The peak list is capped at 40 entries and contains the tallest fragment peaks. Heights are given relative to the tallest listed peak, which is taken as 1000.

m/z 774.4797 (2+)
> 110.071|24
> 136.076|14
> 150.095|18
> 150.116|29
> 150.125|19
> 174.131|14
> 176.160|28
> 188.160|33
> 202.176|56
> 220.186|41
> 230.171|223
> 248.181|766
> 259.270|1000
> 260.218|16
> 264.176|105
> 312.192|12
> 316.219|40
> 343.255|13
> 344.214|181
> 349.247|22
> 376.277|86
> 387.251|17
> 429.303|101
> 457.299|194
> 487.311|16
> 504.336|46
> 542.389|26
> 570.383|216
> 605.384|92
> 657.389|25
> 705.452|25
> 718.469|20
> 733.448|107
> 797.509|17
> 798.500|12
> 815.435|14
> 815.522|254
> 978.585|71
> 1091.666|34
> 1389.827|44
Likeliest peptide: [TMT6plex]-NILYPLTQK[TMT6plex]
Chance of being right: 99%
Mods: a TMT 6/10/11-plex tag on the N-terminus and a TMT 6/10/11-plex tag on K9
Chemical formula: C67[13C]8H124N14[15N]2O18
Monoisotopic mass: 1546.9489 Da
Share of listed intensity explained: 44%
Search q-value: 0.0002
Protein: Long-chain-fatty-acid--CoA ligase (lcfA, P94547)
Order taken from the database: none
Ion assignments: imm. Y 136.076 | intact tag 230.171 | PLT internal 312.192 | a1 316.219 | b1 344.214 | y1 376.277 | a2 429.303 | b2 457.299 | y2-NH3 487.311 | y2 504.336 | a3 542.389 | b3 570.383 | y3 605.384 | a4 705.452 | y4 718.469 | b4 733.448 | y5-H2O 797.509 | y5-NH3 798.500 | y5 815.522 | y6 978.585 | y7 1091.666

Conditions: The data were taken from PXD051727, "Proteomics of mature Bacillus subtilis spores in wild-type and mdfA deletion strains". Taxonomy: Bacillus subtilis PY79. Experimental condition: strain: PY79; material: mature spores; extract: high pH reversed-phase peptide fraction; fraction: 8. Proteolytic enzyme: trypsin. For these measurements the instrument was Orbitrap Fusion.